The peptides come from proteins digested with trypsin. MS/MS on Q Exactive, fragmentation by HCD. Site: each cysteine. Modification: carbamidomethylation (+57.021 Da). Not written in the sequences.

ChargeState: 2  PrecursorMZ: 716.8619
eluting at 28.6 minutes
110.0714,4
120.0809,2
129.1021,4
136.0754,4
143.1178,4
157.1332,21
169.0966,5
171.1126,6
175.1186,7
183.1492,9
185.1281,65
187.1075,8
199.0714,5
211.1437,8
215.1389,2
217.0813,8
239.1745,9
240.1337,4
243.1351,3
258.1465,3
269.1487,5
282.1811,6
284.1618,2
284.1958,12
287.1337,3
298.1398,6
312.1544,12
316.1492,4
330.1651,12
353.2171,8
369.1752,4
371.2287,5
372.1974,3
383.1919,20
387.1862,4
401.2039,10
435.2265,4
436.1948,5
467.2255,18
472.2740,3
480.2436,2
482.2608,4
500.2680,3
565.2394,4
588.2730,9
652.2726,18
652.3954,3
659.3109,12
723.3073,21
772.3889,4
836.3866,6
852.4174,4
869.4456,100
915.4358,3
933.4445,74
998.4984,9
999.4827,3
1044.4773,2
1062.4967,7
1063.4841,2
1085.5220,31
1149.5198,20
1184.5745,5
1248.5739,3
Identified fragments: 869.45 y8-64; 933.44 y8; 185.13 b2; 1085.52 y10-64; 157.13 a2; 723.31 y6; 1149.52 y10; 467.23 y8^2+; 652.27 y5; 284.20 b3; 659.31 y6-64; 401.20 int(LASE); 183.15 int(PL-28); 588.27 y5-64; 211.14 int(PL); 217.08 int(SE); 353.22 b4-18; 187.11 int(VS); 175.12 y1; 298.14 int(VSE-18); 836.39 y7; 282.18 int(PLA); 171.11 int(AV); 169.10 int(VS-18); 436.19 y3; 371.23 b4; 199.07 int(SE-18); 316.15 int(VSE); 772.39 y7-64; 240.13 int(AVS-18); 565.24 y4; 435.23 y8-64^2+; 143.12 int(AV-28); 482.26 b5-18; 387.19 int(AVSE); 500.27 b5; 372.20 y3-64; 472.27 a5; 915.44 y8-18; 258.15 int(AVS); 1044.48 y9-18
Candidates, best first:
1. LAVSEPLASENM[+15.9949]R [very high]
Formula: C59H101N17O22S
Intensity explained: 82%
Cleavages seen: 10 of 12
Precursor neutral mass: 1431.709 Da
Residues the ladder does not order: L1-A2, N11-M12